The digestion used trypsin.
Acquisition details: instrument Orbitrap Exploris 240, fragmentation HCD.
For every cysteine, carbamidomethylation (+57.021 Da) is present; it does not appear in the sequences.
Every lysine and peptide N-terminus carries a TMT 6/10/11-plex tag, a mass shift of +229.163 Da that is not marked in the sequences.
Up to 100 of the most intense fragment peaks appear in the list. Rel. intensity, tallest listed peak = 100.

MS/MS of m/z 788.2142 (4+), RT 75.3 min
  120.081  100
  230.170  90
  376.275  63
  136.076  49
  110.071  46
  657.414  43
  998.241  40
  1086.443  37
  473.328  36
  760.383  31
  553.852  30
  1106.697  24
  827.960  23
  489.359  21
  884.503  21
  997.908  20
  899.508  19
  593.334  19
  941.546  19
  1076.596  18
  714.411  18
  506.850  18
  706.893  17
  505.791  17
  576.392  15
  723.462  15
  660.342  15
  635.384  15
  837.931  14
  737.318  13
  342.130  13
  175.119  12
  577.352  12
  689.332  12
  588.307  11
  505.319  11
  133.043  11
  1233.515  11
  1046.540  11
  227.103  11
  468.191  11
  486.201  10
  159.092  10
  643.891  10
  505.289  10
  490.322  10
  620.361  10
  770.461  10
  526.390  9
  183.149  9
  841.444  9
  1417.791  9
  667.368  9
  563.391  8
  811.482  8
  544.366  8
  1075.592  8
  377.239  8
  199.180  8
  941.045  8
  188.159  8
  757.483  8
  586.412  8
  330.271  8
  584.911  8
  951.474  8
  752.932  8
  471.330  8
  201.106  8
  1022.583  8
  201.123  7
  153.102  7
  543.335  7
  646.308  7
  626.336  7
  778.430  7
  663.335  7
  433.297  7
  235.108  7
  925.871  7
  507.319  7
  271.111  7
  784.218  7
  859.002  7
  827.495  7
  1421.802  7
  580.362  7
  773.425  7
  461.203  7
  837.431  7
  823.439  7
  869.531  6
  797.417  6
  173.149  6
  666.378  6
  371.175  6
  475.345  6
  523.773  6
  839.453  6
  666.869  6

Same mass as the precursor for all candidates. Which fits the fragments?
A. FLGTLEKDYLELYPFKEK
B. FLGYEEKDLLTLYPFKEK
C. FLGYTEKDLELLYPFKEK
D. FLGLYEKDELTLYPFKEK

The answer is C, FLGYTEKDLELLYPFKEK. Tally of matched b and y ions: 10 for A, 11 for B, 13 for C and 10 for D.

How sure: 99%
Marked peaks:
376.275 → y1
505.319 → y2
1106.697 → y5
553.852 → y5^2+
635.384 → y6^2+
869.531 → y10^2+
377.239 → b1
490.322 → b2
706.893 → b8^2+
827.960 → b10^2+
884.503 → b11^2+
941.045 → b12^2+
1022.583 → b13^2+
120.081 → imm(F)
136.076 → imm(Y)
230.170 → tag ion